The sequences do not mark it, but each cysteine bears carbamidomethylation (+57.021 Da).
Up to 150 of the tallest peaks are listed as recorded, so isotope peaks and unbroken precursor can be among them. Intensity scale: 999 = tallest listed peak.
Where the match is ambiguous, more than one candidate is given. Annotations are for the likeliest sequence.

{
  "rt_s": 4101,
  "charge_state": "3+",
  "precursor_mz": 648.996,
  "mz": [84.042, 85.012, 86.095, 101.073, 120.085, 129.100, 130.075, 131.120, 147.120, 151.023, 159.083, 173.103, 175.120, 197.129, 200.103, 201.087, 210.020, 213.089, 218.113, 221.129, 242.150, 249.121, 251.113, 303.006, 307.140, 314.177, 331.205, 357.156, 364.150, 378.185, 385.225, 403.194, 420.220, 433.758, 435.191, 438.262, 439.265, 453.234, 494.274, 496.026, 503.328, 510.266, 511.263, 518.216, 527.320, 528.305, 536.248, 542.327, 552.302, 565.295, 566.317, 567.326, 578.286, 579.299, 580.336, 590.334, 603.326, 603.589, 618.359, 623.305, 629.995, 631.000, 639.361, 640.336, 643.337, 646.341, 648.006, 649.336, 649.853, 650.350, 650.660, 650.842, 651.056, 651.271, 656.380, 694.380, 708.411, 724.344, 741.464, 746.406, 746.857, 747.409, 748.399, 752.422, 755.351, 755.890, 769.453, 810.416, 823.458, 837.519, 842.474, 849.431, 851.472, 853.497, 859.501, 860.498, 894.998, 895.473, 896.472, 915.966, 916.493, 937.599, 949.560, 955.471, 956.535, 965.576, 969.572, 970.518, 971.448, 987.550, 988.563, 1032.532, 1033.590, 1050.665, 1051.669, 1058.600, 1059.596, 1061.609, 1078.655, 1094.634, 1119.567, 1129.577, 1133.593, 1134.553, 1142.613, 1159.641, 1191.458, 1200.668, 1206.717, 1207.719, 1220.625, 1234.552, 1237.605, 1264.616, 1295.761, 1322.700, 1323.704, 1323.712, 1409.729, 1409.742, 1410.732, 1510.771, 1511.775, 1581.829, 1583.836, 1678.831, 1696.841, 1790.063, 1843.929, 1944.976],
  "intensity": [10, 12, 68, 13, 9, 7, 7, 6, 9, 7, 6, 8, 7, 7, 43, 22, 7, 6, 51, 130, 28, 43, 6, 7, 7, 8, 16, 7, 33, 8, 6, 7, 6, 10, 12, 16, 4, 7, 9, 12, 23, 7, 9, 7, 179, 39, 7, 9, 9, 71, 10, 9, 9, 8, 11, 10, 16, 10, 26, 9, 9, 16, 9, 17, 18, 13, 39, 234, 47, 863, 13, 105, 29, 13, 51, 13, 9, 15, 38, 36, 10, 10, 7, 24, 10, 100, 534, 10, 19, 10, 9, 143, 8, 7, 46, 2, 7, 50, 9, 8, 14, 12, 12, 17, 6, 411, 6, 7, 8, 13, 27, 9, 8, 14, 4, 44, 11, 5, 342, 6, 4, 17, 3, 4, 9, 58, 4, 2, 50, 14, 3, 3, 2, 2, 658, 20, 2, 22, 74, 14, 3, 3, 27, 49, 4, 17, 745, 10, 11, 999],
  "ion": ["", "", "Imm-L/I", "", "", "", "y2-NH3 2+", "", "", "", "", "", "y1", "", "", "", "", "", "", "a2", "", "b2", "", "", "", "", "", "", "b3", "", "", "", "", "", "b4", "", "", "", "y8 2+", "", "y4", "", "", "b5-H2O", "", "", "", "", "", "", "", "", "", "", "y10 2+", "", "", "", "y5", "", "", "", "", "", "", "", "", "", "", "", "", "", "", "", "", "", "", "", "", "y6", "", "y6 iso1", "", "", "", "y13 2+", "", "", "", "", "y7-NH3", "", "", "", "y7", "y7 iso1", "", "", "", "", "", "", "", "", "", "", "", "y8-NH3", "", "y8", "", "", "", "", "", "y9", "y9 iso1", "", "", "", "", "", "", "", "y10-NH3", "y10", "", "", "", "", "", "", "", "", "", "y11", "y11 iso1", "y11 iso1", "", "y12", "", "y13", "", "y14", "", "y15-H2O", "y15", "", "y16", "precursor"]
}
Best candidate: TFDATSYTAQLQDKVTR
Est. probability: 99%
Mods: none; Molecular formula: C84H133N23O30; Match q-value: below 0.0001; Source protein: tRNA/tmRNA (uracil-C(5))-methyltransferase (trmA, A0A5E6MWI9); Position in protein: 2-18; Neutral mass: 1943.966 Da; Stretches of unproven order: K14-T16
Apparently also in the isolation window: KIAASANIPVIQA, 2+, precursor 648.39. Ions: y2 218.113, y5 527.320, b6 542.327, b8 769.453, b10 965.576, b11 1078.655, b12 1206.717

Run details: Organism(s): Pseudomonas fluorescens. Recorded for this sample: material: cells; medium: BHI broth; time: 24 h growth; extract: whole-cell lysate, tryptic digest. Enzyme used for proteolysis: trypsin. The mass spectrometer used for acquisition was TripleTOF 6600.